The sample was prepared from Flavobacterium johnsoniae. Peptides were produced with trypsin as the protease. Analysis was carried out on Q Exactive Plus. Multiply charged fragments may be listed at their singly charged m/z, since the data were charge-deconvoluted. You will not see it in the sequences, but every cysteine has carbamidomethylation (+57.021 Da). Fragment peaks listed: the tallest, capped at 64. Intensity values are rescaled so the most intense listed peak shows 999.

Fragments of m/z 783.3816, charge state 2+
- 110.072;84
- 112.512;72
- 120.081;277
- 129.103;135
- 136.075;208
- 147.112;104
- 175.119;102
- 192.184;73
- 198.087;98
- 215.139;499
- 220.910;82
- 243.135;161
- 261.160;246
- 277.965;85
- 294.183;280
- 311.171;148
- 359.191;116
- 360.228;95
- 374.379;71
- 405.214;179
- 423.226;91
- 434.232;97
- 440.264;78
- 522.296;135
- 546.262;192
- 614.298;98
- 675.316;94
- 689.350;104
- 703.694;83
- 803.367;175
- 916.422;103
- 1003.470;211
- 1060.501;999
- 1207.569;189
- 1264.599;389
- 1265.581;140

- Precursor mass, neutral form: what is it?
  M = (m/z − 1.00728) × 2 = 1564.749 Da.

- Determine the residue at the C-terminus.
  R, that is, arginine.

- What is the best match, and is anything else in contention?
  STIGFGSLEQGANER [firm]

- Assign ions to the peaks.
  Imm-F (120.081); y1 (175.119); internal TI (215.139); internal LE (243.135); b4 (359.191); internal FGSL (405.214); y5 (546.262); y13^2 (689.350); y7 (803.367); y8 (916.422); y9 (1003.470); y10 (1060.501); y11 (1207.569); y12 (1264.599)

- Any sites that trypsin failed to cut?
  The peptide contains none.

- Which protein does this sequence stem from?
  Cell surface protein SprA (BKM63_09260, A0A1J7BT01), residues 1542 to 1556; the same sequence is also encoded elsewhere (other genes: 1).